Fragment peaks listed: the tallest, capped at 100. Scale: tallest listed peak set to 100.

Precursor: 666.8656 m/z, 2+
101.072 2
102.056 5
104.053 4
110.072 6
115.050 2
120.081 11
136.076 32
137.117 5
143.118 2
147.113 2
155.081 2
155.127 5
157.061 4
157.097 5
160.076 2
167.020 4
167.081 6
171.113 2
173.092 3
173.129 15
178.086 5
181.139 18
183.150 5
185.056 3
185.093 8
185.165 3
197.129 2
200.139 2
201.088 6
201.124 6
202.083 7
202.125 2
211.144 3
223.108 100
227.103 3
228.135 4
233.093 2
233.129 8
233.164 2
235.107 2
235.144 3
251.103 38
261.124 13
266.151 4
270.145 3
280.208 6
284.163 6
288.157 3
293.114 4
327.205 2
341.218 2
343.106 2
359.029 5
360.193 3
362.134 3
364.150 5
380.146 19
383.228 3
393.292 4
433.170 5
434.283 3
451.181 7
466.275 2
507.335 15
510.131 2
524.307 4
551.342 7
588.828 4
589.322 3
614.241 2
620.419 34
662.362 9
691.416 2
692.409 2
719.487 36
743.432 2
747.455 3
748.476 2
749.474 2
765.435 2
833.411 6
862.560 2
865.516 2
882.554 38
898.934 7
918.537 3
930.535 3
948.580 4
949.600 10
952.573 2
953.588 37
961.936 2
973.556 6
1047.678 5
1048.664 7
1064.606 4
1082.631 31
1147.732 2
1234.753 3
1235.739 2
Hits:
1. SYEAYVLNIVR[+6.0201] (99%)
Formula: C55[13C]6H95N15O18
Monoisotopic mass: 1331.7181 Da
Explained intensity: 61%
Bonds covered: 9 of 10
Species: Homo sapiens
Observed mass: 1331.717 Da
Order taken from the database: S1-Y2
Fragment matches: 223.11: a2+; 251.10: b2+; 882.55: y7+; 953.59: y8+; 719.49: y6+; 620.42: y5+; 136.08: immonium Y; 1082.63: y9+; 380.15: b3+; 181.14: y1+; 507.34: y4+; 451.18: b4+; 201.09: int(EA); 280.21: y2+; 433.17: b4-H2O+; 102.06: immonium E; 364.15: int(YEA); 293.11: int(YE); 228.14: int(LN); 393.29: y3+; 173.09: int(EA-CO); 362.13: b3-H2O+; 235.11: int(AY); 327.21: int(VLN); 200.14: int(LN-CO); 341.22: int(LNI); 233.09: b2-H2O+; 614.24: b5+

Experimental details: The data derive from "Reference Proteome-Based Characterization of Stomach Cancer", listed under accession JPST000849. The sample originates from Homo sapiens. Recorded for this sample: strain: SNU-1; material: cells; health: stomach cancer; fraction: fraction 7. Protease: trypsin. Spectra were recorded on Q Exactive using HCD fragmentation.